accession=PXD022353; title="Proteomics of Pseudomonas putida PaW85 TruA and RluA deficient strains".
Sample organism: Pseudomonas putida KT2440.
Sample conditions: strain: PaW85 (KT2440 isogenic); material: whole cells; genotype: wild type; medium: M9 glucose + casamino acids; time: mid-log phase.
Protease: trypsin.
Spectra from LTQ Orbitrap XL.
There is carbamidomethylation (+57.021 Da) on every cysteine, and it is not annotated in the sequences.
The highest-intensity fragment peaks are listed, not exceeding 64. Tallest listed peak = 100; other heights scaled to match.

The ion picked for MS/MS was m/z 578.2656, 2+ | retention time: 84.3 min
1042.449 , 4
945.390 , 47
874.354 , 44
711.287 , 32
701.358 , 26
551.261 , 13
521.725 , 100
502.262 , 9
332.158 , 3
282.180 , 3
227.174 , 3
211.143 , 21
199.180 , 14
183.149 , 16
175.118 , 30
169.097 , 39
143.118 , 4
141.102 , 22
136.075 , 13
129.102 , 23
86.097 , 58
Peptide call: LPAYCTSMGR
Match confidence: 0.99
Modified residues: only the fixed ones | Elemental formula: C48H78N14O15S2 | Monoisotopic mass: 1154.5213 Da | Neutral mass: 1154.517 Da | Stretches of unproven order: T6-G9
Fragment ions:
m/z 86.097: L/I immonium
m/z 136.075: Y immonium
m/z 141.102: internal PA-CO
m/z 169.097: internal PA
m/z 175.118: y(1)
m/z 183.149: a(2)
m/z 211.143: b(2)
m/z 282.180: b(3)
m/z 332.158: internal PAY
m/z 521.725: y(9)++
m/z 551.261: y(5)
m/z 711.287: y(6)
m/z 874.354: y(7)
m/z 945.390: y(8)
m/z 1042.449: y(9)